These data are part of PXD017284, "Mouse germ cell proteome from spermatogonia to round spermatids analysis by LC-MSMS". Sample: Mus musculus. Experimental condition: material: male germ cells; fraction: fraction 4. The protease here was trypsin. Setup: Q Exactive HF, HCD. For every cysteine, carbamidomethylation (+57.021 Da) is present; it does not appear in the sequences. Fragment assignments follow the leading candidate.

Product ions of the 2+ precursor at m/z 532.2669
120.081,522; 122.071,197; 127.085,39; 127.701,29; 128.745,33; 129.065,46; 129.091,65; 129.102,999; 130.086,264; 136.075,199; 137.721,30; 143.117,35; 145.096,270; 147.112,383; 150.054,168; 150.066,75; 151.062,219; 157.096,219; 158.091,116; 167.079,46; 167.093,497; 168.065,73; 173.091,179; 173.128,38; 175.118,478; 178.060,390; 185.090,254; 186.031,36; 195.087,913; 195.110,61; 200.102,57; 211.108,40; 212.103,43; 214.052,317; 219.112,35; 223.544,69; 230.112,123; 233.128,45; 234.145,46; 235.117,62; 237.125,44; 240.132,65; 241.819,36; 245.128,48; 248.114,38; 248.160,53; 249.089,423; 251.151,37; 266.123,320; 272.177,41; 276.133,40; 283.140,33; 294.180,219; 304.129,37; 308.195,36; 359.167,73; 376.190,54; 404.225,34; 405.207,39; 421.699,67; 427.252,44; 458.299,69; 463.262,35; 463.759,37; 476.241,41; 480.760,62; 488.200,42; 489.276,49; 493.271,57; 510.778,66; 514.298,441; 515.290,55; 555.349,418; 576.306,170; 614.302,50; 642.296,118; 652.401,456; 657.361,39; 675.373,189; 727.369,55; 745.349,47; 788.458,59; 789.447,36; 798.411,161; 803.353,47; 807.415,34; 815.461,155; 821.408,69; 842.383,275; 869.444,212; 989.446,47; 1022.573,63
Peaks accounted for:
ion	m/z
y1 +K	147.112
y2 +F	294.180
y4 +AQ	493.271
y6 +SF	727.369
y7 +A	798.411
y8 +A	869.444
b2 +GH	195.087
b3 +A	266.123
b7	642.296
y1-18	129.102
y1-17	130.086
y3-18	404.225
y3-17	405.207
y4-17	476.241
b3-18	248.114
a2	167.093
a7	614.302
internal AAS-18	212.103
internal AAS	230.112
F immonium	120.081
First choice: GHAASFAQFK (secure)
Monoisotopic mass: 1062.5247 Da; Mass error: -5.1 ppm; Neutral mass: 1062.519 Da